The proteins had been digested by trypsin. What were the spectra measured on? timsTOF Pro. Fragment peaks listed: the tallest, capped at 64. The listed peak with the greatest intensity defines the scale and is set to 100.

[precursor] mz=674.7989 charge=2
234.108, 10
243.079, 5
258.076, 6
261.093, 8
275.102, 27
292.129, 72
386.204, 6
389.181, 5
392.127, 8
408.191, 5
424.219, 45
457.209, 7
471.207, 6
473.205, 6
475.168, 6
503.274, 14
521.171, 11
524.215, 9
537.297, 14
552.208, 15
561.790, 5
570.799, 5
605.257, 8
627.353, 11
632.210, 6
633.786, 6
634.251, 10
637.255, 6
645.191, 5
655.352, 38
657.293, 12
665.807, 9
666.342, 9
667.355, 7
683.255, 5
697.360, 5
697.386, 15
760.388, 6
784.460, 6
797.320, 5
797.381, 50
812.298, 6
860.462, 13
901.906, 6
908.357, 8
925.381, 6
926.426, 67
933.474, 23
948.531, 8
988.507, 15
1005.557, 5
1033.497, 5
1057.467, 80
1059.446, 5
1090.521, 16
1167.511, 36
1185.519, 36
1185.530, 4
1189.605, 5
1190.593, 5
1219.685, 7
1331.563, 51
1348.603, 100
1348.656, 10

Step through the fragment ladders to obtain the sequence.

Given a precursor m/z of 674.7989 and a charge of 2+, the neutral mass equals 1347.583 Da.

y-ion series, C-terminus onward, starting at 19.018 (water plus a proton):
y 424.219: +405.201 = an open gap
y 537.297: +113.078 = L/I
y 666.342: +129.045 = E
y 797.381: +131.039 = M
y 926.426: +129.045 = E
y 1057.467: +131.041 = M
y 1185.530: +128.063 = Q
Gap from the last y ion to MH+: 163.06 = Y

b ions read from the N-terminal end; the starting point is a proton (1.007):
b2 292.129: +291.122 = maybe Q + Y; order not shown
b4 552.208: +260.079 = maybe E + M; order not shown
b5 683.255: +131.047 = M
b6 812.298: +129.043 = E
b7 925.381: +113.083 = L/I
How far from the last b ion to MH+ minus water? 405.20 = an open gap

Putting the steps together: YQMEMEL[405.201 Da]. This is not a full sequence. Leu and Ile weigh the same, so both are written L.

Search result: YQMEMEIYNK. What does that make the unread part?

YNK weighs 405.201, for the gap of 405.201.
Total: 1347.584 Da calculated, 1347.583 Da from the precursor.

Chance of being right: 99%
Assigned peaks: b2-NH3 = 275.102, b2 = 292.129, internal MEM = 392.127, y3 = 424.219, internal MEME = 521.171, a4 = 524.215, y4 = 537.297, b4 = 552.208, prec-H2O²⁺ = 665.807, y5 = 666.342, b5 = 683.255, y6 = 797.381, b6 = 812.298, b7-NH3 = 908.357, b7 = 925.381, y7 = 926.426, y8 = 1057.467, y9-H2O = 1167.511, y9 = 1185.530